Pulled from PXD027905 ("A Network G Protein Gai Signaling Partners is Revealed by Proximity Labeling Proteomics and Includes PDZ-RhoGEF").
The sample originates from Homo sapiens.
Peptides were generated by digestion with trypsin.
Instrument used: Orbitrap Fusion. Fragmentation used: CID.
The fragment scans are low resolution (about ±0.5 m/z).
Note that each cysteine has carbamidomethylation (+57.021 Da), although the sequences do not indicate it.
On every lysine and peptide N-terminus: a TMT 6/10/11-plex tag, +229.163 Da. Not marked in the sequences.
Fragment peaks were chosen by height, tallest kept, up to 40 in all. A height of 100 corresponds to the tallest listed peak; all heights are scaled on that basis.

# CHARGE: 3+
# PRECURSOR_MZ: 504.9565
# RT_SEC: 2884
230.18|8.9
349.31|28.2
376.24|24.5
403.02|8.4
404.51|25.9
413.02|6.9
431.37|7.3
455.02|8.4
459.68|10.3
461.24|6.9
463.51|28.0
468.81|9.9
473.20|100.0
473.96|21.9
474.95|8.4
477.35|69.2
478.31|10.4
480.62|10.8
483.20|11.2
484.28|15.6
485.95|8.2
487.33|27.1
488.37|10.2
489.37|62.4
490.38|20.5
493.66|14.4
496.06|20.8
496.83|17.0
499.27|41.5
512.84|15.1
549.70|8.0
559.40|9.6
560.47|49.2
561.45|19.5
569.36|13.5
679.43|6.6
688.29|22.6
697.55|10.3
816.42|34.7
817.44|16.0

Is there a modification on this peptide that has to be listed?
None.

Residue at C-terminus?
The residue is lysine (K).

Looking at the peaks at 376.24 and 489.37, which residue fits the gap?
The residue matching the gap of 113.13 is leucine or isoleucine (L/I), residue mass 113.08.

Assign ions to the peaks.
y1+ +K (376.24), y2+ +L (489.37), y3+ +A (560.47), y4+ +H (697.55), y4++ (349.31), b2+ +NS (431.37), b3+ +Q (559.40), b4+ +E (688.29), b5+ +Q (816.42), b6++ +H (477.35), b7++ +A (512.84), b8++ +L (569.36), y4-H2O+ (679.43), precursor-H2O+++ (499.27), y2+ 13C (490.38), y3+ 13C (561.45), b5+ 13C (817.44)

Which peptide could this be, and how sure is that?
NSQEQHALK
Estimated confidence: 99%

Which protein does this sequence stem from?
Ubiquitin carboxyl-terminal hydrolase 16 (USP16, Q9Y5T5), residues 85 to 93.

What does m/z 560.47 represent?
Assignment for m/z 560.47: y3+, i.e. the last 3 residues (ALK), charge 1+.